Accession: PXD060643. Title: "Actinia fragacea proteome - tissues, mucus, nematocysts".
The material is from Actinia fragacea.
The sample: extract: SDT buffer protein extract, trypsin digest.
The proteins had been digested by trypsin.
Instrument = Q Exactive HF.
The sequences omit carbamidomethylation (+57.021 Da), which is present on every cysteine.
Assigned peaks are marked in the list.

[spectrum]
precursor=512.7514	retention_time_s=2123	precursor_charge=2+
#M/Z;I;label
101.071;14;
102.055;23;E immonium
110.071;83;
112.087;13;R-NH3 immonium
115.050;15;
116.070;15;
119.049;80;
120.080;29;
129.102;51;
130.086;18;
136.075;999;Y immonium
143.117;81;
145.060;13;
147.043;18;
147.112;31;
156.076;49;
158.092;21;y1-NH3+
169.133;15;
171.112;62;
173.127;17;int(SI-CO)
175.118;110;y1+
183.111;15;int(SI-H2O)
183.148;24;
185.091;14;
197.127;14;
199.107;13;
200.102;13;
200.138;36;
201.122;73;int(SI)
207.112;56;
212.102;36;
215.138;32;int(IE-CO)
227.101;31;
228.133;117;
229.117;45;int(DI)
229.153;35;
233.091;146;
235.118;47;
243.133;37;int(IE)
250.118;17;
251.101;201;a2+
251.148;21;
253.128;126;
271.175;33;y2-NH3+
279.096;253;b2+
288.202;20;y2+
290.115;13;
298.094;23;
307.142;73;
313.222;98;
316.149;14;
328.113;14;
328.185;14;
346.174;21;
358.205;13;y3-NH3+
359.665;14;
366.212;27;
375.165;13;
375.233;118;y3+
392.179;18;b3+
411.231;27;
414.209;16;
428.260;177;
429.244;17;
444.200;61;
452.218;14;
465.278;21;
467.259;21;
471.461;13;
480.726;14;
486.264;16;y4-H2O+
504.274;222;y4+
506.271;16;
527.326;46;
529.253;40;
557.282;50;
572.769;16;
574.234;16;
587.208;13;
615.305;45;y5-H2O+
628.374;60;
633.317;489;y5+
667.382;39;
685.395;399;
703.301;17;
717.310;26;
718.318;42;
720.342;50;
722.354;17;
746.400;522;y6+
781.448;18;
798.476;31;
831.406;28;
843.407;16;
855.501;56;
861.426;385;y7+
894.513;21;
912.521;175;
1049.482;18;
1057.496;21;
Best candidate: YDIEESIR - confident, 99%
Modified residues: none | Chemical formula: C44H69N11O17 | Share of listed intensity explained: 53% | Source protein: Annexin (LOC116292804, A0A6P8HTJ7) | Observed mass: 1023.488 Da | Residues the ladder does not order: none